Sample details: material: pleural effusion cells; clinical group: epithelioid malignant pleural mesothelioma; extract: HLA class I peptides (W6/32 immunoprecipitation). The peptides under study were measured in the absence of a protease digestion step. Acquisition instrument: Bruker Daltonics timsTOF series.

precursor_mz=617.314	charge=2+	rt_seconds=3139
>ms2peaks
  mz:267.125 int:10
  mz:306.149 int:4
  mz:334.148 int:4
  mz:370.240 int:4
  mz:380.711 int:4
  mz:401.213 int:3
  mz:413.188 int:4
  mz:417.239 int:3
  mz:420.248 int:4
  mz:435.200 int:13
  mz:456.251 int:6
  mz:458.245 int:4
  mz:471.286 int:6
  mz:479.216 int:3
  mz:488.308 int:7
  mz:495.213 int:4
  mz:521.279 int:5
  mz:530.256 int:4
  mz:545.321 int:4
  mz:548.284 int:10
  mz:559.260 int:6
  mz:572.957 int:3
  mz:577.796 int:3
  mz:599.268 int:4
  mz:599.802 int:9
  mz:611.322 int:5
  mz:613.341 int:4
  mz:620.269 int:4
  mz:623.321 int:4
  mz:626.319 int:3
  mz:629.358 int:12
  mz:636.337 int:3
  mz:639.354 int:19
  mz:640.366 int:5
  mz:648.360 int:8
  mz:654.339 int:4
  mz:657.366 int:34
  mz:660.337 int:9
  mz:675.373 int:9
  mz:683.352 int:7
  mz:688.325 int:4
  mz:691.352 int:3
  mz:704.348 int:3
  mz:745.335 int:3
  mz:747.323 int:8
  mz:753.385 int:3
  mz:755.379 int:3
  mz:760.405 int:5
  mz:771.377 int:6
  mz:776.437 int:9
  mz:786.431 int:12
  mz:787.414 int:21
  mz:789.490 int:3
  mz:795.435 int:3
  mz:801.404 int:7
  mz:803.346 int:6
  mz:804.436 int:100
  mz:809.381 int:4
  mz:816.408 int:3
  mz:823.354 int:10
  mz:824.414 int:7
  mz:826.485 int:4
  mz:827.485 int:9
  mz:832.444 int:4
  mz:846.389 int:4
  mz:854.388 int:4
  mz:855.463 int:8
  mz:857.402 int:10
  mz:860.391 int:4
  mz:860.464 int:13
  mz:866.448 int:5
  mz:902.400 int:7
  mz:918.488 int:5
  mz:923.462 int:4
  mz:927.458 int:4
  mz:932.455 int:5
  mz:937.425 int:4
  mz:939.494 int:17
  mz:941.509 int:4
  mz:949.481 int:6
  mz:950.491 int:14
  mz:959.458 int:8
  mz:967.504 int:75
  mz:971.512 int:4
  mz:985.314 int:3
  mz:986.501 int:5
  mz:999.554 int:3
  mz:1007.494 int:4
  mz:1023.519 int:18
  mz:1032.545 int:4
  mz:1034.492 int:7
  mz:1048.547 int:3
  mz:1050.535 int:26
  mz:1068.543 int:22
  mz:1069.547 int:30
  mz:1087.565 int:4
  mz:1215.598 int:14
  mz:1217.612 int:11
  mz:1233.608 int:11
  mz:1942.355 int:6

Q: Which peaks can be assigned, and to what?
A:
- b6, 804.436
- b7, 967.504
- b5, 657.366
- b8-H2O, 1050.535
- b8, 1068.543
- b6-NH3, 787.414
- b5-H2O, 639.354
- a7, 939.494
- b7-NH3, 950.491
- internal TWF, 435.200
- b6-H2O, 786.431
- precursor, 1233.608
- y2, 267.125
- internal LTWF, 548.284
- a6, 776.437
- y7-H2O, 959.458
- b4, 471.286
- b7-H2O, 949.481
- y4-H2O, 559.260
- b5-H2O 13C, 640.366
- b3, 370.240
- y6-H2O, 846.389
- internal WF, 334.148
- y5-H2O, 745.335
- internal LTW, 401.213

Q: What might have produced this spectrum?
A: KQLTWFYTF
Conf.: confident, 99%

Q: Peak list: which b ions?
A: b3, b4, b5, b6, b7 and b8.

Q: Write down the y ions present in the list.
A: y2.